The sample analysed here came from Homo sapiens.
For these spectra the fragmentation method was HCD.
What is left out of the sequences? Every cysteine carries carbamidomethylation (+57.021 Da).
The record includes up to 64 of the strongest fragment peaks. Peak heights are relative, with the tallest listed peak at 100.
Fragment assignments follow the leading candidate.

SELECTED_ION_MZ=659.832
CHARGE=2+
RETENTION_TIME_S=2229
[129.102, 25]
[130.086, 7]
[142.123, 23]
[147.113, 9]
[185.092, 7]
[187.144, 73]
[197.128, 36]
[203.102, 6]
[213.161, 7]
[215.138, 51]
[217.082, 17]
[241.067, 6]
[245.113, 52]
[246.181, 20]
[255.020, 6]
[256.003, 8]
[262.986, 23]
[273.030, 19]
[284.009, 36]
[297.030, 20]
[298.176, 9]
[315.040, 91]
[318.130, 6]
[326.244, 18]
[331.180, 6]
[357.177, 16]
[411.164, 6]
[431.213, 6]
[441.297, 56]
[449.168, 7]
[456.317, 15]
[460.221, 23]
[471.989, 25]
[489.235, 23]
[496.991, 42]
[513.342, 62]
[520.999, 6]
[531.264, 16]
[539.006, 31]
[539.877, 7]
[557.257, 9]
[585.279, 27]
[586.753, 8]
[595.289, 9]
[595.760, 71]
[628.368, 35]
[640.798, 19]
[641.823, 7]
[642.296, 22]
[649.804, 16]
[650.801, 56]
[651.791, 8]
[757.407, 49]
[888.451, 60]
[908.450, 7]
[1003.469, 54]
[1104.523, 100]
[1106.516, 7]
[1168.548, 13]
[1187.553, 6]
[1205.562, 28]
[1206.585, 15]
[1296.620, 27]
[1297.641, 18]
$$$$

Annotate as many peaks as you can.
147.113: y1
246.181: y2
456.317: y4
513.342: y5
628.368: y6
757.407: y7
888.451: y8
1003.469: y9
1104.523: y10
1205.562: y11
215.138: b2
431.213: b4
129.102: y1-H2O
130.086: y1-NH3
1187.553: y11-H2O
197.128: b2-H2O
298.176: b3-H2O
187.144: a2
318.130: int. TTD
449.168: int. TTDM

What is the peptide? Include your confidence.
ITTDMEDGPIVK
Conf.: secure

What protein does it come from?
DNA-directed RNA polymerase III subunit RPC2 (POLR3B, Q9NW08), residues 502 to 513.

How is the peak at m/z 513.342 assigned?
m/z 513.342: y5, the last 5 residues (GPIVK), charge 1+.